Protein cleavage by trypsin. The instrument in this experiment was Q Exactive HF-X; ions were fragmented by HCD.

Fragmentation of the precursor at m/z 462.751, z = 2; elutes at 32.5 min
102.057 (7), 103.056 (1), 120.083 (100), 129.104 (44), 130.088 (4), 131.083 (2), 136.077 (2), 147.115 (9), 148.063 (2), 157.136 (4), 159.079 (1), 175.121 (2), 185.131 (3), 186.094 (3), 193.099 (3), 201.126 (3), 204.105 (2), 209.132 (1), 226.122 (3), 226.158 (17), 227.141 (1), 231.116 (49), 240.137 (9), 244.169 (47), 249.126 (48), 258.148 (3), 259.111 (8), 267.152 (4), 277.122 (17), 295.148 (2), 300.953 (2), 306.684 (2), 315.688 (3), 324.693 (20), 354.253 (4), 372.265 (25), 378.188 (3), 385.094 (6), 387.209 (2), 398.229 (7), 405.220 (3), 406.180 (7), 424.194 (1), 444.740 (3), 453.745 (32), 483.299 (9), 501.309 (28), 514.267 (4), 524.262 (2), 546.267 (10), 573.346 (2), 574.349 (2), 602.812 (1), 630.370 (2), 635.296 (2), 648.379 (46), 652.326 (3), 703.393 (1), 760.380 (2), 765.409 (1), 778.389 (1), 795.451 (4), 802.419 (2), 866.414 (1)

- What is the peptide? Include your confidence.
  EFFEKPK 99%

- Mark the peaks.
  120.083 Imm-F | 249.126 a2 | 244.169 y2 | 648.379 y5 | 129.104 y1-H2O | 453.745 precursor-H2O^2+ | 501.309 y4 | 372.265 y3 | 324.693 y5^2+ | 226.158 y2-H2O | 277.122 b2 | 240.137 int. EK-H2O | 483.299 y4-H2O | 147.115 y1 | 259.111 b2-H2O | 398.229 y6^2+ | 102.057 a1 | 406.180 b3-H2O | 354.253 y3-H2O | 267.152 int. FF-CO | 130.088 y1-NH3 | 795.451 y6 | 315.688 y5-H2O^2+ | 405.220 int. FEK | 258.148 int. EK | 295.148 int. FF | 630.370 y5-H2O | 760.380 b6-H2O | 387.209 int. FEK-H2O | 778.389 b6 | 424.194 b3 | 227.141 y2-NH3

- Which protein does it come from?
  Amino acid ABC transporter ATP-binding protein (KII88_05365, A0AB35FZE2, Leuconostoc gelidum), residues 223 to 229 (shared; other genes: 1).

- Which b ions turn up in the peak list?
  b2, b3 and b6.

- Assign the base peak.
  m/z 120.083 represents Imm-F, namely the immonium ion of phenylalanine.